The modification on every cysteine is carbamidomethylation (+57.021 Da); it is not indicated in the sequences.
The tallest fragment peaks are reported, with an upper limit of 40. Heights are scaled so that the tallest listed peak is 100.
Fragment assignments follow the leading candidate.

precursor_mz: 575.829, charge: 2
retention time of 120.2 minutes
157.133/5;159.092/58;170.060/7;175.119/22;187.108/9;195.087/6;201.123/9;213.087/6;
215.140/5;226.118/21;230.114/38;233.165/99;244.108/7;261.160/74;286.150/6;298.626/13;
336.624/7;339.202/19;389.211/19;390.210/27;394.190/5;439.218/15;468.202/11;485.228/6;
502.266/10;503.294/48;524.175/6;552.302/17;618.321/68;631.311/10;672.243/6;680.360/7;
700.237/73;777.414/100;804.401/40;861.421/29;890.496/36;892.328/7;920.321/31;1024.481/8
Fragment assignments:
439.218 y3 +YEK
552.302 y4 +I
680.360 y5 +Q
777.414 y6 +P
389.211 y6^2
890.496 y7 +L
261.160 b2 +FL
233.165 a2
339.202 internal LPQ
502.266 internal PQIY
631.311 internal PQIYE
Best candidate: FLLPQIYEK - firm, 99%
Formula: C57H87N11O14
Calculated mass: 1149.6434 Da
Intensity explained: 41%
Source protein: Long-chain-fatty-acid CoA ligase (fadD, O67119)
Residues the ladder does not order: F1-L2, Y7-K9

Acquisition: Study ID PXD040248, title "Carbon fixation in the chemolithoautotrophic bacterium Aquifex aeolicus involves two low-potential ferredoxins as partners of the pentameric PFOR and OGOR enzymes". The sample was prepared from Aquifex aeolicus. The sample: strain: VF5; material: cells; medium: SME mineral medium with thiosulfate under H2/CO2; time: late exponential phase; extract: total protein extract (5% SDS), S-Trap digestion. The proteins underwent trypsin digestion. MS instrument: Q Exactive | fragmentation: HCD.